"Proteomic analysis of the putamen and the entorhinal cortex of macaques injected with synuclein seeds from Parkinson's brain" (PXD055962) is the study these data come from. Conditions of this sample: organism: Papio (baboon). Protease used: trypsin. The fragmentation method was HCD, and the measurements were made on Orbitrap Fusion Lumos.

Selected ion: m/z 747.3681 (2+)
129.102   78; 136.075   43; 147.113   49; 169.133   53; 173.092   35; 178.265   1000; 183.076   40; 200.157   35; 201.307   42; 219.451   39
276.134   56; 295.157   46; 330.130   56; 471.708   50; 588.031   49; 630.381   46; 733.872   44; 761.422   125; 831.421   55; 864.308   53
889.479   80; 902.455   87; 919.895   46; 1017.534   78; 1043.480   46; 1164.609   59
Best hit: EAEFQQMLEQLK 80% or EAEFQQMIEQLK 15%
Measured neutral mass: 1492.722 Da
Ion assignments, taking the likeliest candidate: y1+ +K at 147.113, y5+ at 630.381, y6+ +M at 761.422, y7+ +Q at 889.479, y8+ +Q at 1017.534, y9+ +F at 1164.609, b3+ +EAE at 330.130, y1-H2O+ at 129.102, b2-H2O+ at 183.076, a2+ at 173.092